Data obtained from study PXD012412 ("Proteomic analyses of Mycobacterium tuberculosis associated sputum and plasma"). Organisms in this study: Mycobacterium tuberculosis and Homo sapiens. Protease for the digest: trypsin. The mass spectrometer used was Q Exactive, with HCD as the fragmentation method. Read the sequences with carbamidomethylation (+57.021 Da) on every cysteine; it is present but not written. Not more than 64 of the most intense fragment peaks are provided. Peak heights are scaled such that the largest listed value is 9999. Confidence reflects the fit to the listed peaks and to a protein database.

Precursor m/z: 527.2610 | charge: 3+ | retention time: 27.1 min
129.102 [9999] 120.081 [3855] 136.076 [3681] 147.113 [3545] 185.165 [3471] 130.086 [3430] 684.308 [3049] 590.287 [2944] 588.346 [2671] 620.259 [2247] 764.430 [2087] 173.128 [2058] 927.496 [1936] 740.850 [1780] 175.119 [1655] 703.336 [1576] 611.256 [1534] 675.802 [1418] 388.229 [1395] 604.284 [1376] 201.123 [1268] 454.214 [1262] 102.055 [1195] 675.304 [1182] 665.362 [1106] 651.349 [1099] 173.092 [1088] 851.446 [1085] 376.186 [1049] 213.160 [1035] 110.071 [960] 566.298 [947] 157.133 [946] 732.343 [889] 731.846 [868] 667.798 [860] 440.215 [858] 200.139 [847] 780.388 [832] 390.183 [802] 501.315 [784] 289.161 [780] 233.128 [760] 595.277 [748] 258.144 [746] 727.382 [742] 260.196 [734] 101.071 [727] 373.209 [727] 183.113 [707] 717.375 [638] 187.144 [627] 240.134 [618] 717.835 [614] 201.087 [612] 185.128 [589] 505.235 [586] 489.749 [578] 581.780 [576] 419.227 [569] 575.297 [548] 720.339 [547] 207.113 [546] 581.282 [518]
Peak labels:
* 147.113 = y1 +K
* 373.209 = y3 +PE
* 684.308 = y13^2
* 740.850 = y14^2 +L
* 213.160 = b2 +VL
* 129.102 = y1-H2O
* 130.086 = y1-NH3
* 258.144 = y2-H2O
* 675.304 = y13-H2O^2
* 675.802 = y13-NH3^2
* 731.846 = y14-H2O^2
* 732.343 = y14-NH3^2
* 185.165 = a2
* 101.071 = imm. Q
* 102.055 = imm. E
Proposed sequence: VLSLAQEQVGGSPEK, carrying a potassium ion in place of a proton (+37.956 Da) at an undetermined site (toss-up)
Precursor neutral mass: 1578.761 Da